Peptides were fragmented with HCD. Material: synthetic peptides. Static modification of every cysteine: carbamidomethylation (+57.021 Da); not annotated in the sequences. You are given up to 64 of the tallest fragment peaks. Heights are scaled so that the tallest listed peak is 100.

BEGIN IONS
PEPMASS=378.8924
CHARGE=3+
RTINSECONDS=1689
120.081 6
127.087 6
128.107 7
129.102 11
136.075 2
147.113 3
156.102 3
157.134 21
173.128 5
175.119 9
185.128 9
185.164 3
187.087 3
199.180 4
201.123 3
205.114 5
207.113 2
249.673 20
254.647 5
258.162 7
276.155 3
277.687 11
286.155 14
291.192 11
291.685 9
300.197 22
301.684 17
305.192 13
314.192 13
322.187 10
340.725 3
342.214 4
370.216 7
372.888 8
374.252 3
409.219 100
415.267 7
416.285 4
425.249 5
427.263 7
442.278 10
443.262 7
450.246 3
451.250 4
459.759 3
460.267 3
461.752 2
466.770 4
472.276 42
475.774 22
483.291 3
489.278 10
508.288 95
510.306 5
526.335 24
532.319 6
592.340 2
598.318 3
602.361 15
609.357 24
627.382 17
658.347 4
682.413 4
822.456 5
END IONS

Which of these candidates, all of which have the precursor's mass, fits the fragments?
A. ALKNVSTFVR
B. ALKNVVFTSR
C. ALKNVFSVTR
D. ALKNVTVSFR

Which one? D, ALKNVTVSFR. b and y ions matched in the spectrum: 7 for A, 7 for B, 7 for C and 13 for D.

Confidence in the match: 0.99
Marked peaks: 120.081 is Imm-F, 157.134 is a2, 173.128 is internal VT-CO, 175.119 is y1, 185.128 is b2, 201.123 is internal VT, 205.114 is y3 2+, 254.647 is y4 2+, 305.192 is b6-H2O 2+, 314.192 is b6 2+, 322.187 is y2, 342.214 is internal KNV, 372.888 is parent-H2O 3+, 409.219 is y3, 427.263 is b4, 443.262 is internal KNVT, 466.770 is y8-H2O 2+, 475.774 is y8 2+, 508.288 is y4, 526.335 is b5, 532.319 is y9 2+, 627.382 is b6